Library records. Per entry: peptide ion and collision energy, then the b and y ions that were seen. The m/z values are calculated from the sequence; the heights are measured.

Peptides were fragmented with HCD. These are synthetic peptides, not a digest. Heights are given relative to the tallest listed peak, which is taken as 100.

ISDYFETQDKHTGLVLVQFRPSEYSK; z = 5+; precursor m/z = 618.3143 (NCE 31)
147.113, 90 [y1]
199.108, 18 [y3^2]
201.123, 70 [b2]
234.145, 37 [y2]
397.208, 27 [y3]
571.285, 29 [y9^2]
575.317, 15 [y15^3]
620.820, 57 [y10^2]
621.004, 11 [y16^3]
663.702, 13 [y17^3]
677.362, 64 [y11^2]
692.353, 15 [b18^3]
702.044, 12 [y18^3]
710.336, 41 [y6]
726.896, 24 [y12^2]
778.413, 71 [y20^3]
793.409, 15 [b20^3]
811.949, 43 [y14^2]
821.427, 88 [y21^3]
862.473, 48 [y15^2]
866.437, 27 [y7]
870.450, 100 [y22^3]
924.805, 19 [y23^3]
931.002, 20 [y16^2]
1013.505, 17 [y8]
1141.564, 18 [y9]

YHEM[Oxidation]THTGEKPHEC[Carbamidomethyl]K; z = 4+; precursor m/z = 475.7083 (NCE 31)
147.113, 22 [y1]
301.130, 100 [b2]
307.143, 36 [y2]
335.652, 27 [y5^2]
436.186, 23 [y3]
458.685, 17 [b7^2]
464.221, 23 [y7^2]
490.887, 20 [y12^3]
492.732, 46 [y8^2]
533.901, 41 [y13^3]
543.256, 78 [y9^2]
579.587, 74 [y14^3]
611.785, 24 [y10^2]
670.298, 48 [y5]

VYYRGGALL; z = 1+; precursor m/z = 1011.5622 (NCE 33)
245.186, 5 [y2]
263.139, 49 [b2]
426.202, 10 [b3]
430.266, 4 [y5]
582.303, 100 [b4]
586.367, 16 [y6]
639.325, 10 [b5]
696.346, 9 [b6]
749.430, 18 [y7]
767.383, 23 [b7]
880.468, 49 [b8]
912.494, 4 [y8]

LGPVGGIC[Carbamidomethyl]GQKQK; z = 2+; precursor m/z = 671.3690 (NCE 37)
147.113, 11 [y1]
171.113, 7 [b2]
268.166, 13 [b3]
275.171, 11 [y2]
367.234, 6 [b4]
403.266, 14 [y3]
424.255, 6 [b5]
481.277, 6 [b6]
488.256, 14 [y9^2]
586.316, 28 [y11^2]
588.346, 14 [y5]
614.827, 18 [y12^2]
748.377, 35 [y6]
811.413, 7 [b9]
861.461, 6 [y7]
918.483, 22 [y8]
975.504, 100 [y9]
1074.572, 19 [y10]

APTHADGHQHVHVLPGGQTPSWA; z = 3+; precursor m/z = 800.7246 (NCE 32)
169.097, 5 [b2]
270.145, 3 [b3]
276.134, 64 [y2]
363.166, 7 [y3]
407.204, 13 [b4]
460.219, 100 [y4]
478.241, 12 [b5]
526.736, 6 [b10^2]
561.267, 13 [y5]
576.271, 13 [b11^2]
593.268, 22 [b6]
644.800, 53 [b12^2]
694.334, 58 [b13^2]
750.876, 99 [b14^2]
799.403, 5 [b15^2]
827.914, 16 [b16^2]
856.424, 30 [b17^2]
900.421, 12 [y9]
915.407, 12 [b9]
920.453, 66 [b18^2]
961.966, 81 [y18^2]
970.977, 26 [b19^2]
1052.466, 6 [b10]
1063.020, 20 [b21^2]
1151.534, 17 [b11]
1288.593, 7 [b12]
1387.661, 23 [b13]
1500.745, 27 [b14]

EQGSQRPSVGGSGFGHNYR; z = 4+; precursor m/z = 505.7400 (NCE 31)
175.119, 5 [y1]
258.108, 5 [b2]
295.146, 17 [y4^2]
323.656, 25 [y5^2]
338.182, 6 [y2]
397.191, 14 [y6^2]
425.701, 24 [y7^2]
445.546, 3 [y13^3]
452.225, 28 [y3]
469.217, 26 [y8^2]
497.580, 21 [y14^3]
497.728, 17 [y9^2]
526.239, 62 [y10^2]
540.266, 27 [y15^3]
569.277, 18 [y16^3]
575.773, 8 [y11^2]
588.284, 100 [y17^3]
589.284, 26 [y4]
614.289, 2 [b13^2]
619.289, 7 [y12^2]
646.306, 56 [y5]
667.815, 11 [y13^2]
745.866, 4 [y14^2]
793.374, 13 [y6]
850.395, 16 [y7]
853.411, 1 [y16^2]
937.427, 5 [y8]
994.449, 5 [y9]
1051.470, 13 [y10]
1150.539, 1 [y11]

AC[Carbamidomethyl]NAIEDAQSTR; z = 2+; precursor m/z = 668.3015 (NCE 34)
175.119, 8 [y1]
232.075, 44 [b2]
276.167, 4 [y2]
346.118, 34 [b3]
363.199, 10 [y3]
417.155, 30 [b4]
491.257, 8 [y4]
530.239, 3 [b5]
562.294, 48 [y5]
677.321, 34 [y6]
806.364, 100 [y7]
919.448, 69 [y8]
990.485, 32 [y9]
1104.528, 55 [y10]

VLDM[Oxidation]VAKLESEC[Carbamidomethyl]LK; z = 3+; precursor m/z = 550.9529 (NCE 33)
147.113, 18 [y1]
213.160, 25 [b2]
260.197, 11 [y2]
328.187, 7 [b3]
387.215, 1 [b7^2]
420.228, 13 [y3]
439.718, 1 [y7^2]
475.222, 6 [b4]
503.766, 11 [y8^2]
539.284, 16 [y9^2]
549.270, 4 [y4]
574.291, 2 [b5]
588.818, 17 [y10^2]
636.302, 28 [y5]
645.328, 3 [b6]
662.336, 28 [y11^2]
719.849, 100 [y12^2]
765.345, 27 [y6]
773.423, 2 [b7]
776.391, 51 [y13^2]
878.429, 34 [y7]
886.507, 1 [b8]
1006.524, 19 [y8]
1077.561, 19 [y9]
1176.629, 7 [y10]

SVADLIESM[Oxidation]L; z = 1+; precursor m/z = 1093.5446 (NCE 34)
132.102, 1 [y1]
187.108, 45 [b2]
258.145, 13 [b3]
279.137, 24 [y2]
366.169, 30 [y3]
373.172, 100 [b4]
486.256, 75 [b5]
495.212, 6 [y4]
599.340, 13 [b6]
608.296, 7 [y5]
721.380, 1 [y6]
728.383, 5 [b7]
815.415, 2 [b8]
962.450, 1 [b9]

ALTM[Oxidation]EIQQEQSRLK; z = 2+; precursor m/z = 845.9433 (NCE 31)
147.113, 8 [y1]
185.128, 19 [b2]
260.197, 7 [y2]
286.176, 19 [b3]
416.298, 10 [y3]
433.212, 6 [b4]
503.330, 17 [y4]
562.254, 26 [b5]
565.320, 6 [y9^2]
629.841, 12 [y10^2]
631.389, 27 [y5]
675.338, 10 [b6]
703.359, 26 [y11^2]
753.883, 56 [y12^2]
760.431, 32 [y6]
803.397, 8 [b7]
810.425, 9 [y13^2]
888.490, 52 [y7]
1016.548, 100 [y8]
1129.632, 47 [y9]
1258.675, 31 [y10]
1405.710, 7 [y11]
1506.758, 5 [y12]

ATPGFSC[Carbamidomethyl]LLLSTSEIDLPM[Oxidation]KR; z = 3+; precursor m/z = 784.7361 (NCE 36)
173.092, 26 [b2]
175.119, 37 [y1]
270.145, 14 [b3]
274.155, 31 [y4^2]
303.214, 7 [y2]
327.166, 4 [b4]
330.697, 17 [y5^2]
444.752, 16 [y7^2]
450.249, 3 [y3]
474.235, 23 [b5]
509.273, 4 [y8^2]
547.302, 100 [y4]
552.790, 9 [y9^2]
603.313, 7 [y10^2]
646.829, 8 [y11^2]
660.386, 81 [y5]
759.913, 6 [y13^2]
888.497, 67 [y7]
939.987, 3 [y16^2]
1017.540, 19 [y8]
1090.558, 3 [y19^2]
1104.572, 27 [y9]
1205.620, 18 [y10]
1292.651, 34 [y11]
1405.736, 14 [y12]
1518.820, 4 [y13]